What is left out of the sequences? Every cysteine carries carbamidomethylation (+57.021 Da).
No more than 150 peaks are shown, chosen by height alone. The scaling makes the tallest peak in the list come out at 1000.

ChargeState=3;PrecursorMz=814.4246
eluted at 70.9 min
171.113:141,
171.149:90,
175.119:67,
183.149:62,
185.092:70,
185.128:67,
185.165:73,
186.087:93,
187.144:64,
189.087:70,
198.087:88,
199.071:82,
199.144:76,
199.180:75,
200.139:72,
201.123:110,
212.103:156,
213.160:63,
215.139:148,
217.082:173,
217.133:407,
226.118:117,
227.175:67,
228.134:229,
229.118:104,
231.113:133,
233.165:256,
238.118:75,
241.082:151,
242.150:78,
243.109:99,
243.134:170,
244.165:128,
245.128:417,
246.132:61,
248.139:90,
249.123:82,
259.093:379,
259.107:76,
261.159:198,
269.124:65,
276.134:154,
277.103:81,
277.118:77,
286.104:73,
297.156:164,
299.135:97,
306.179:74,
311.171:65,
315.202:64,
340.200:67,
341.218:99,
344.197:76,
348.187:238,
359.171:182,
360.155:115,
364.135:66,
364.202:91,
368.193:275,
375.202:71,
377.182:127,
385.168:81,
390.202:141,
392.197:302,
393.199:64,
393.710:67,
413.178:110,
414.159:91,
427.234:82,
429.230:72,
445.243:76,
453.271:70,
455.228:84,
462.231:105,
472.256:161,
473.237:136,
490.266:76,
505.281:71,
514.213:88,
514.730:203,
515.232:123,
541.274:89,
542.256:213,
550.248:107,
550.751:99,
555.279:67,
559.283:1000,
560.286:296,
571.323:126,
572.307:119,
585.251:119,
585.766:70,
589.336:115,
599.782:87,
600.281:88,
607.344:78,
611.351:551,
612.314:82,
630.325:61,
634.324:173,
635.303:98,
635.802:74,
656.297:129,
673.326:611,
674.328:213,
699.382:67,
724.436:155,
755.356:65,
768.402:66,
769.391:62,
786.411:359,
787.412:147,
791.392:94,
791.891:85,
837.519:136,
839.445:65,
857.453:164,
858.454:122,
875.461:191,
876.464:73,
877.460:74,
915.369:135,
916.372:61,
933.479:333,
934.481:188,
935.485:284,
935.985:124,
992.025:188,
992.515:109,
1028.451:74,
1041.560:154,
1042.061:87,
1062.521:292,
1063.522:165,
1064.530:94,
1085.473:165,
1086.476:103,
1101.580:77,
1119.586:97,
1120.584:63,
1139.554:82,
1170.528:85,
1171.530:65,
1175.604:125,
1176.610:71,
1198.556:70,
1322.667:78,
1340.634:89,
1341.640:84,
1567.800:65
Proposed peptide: QFTIVQSAPFFLEFLNPNSNK [firm]
Mods: none; Matched intensity: 44%; Bond coverage: 15 of 20; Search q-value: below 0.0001; Protein's organism: Aliivibrio salmonicida; Neutral mass: 2440.252 Da; Residues whose order the peaks leave open: Q1-F2, Q6-A8, P9-F10, N20-K21
Peak identities:
* 248.139 = a2
* 259.107 = b2-NH3
* 261.159 = y2
* 276.134 = b2
* 299.135 = int. PNS
* 341.218 = int. IVQ
* 348.187 = y3
* 359.171 = b3-H2O
* 360.155 = b3-NH3
* 375.202 = int. FLN
* 377.182 = b3
* 390.202 = int. FLE
* 392.197 = int. PFF
* 393.199 = int. PFF 13C
* 393.710 = y7++
* 413.178 = int. NPNS
* 462.231 = y4
* 472.256 = b4-H2O
* 473.237 = b4-NH3
* 490.266 = b4
* 505.281 = int. PFFL
* 541.274 = y5-H2O
* 542.256 = y5-NH3
* 559.283 = y5
* 560.286 = y5 13C
* 571.323 = b5-H2O
* 572.307 = b5-NH3
* 589.336 = b5
* 634.324 = int. PFFLE
* 656.297 = y6-NH3
* 673.326 = y6
* 674.328 = y6 13C
* 699.382 = b6-H2O
* 768.402 = y7-H2O
* 769.391 = y7-NH3
* 786.411 = y7
* 787.412 = y7 13C
* 857.453 = b8-H2O
* 858.454 = b8-H2O 13C
* 875.461 = b8
* 876.464 = b8 13C
* 877.460 = b8 13C2
* 933.479 = y8
* 934.481 = y8 13C
* 1062.521 = y9
* 1063.522 = y9 13C
* 1064.530 = y9 13C2
* 1101.580 = b10-H2O
* 1119.586 = b10
* 1120.584 = b10 13C
* 1175.604 = y10
* 1176.610 = y10 13C
* 1322.667 = y11

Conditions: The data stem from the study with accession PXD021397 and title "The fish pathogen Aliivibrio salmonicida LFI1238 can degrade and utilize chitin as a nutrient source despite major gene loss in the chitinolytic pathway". Derived from Aliivibrio salmonicida LFI1238. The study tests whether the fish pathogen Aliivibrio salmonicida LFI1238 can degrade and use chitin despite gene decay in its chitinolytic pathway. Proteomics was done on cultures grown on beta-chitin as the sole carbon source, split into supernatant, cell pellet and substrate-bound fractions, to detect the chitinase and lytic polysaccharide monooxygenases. Conditions of this sample: strain: LFI1238; medium: minimal medium with 1% beta-chitin as sole carbon source; time: mid-exponential phase. Enzymatic digestion was performed using trypsin. The spectra come from Q Exactive, and fragmentation was by HCD.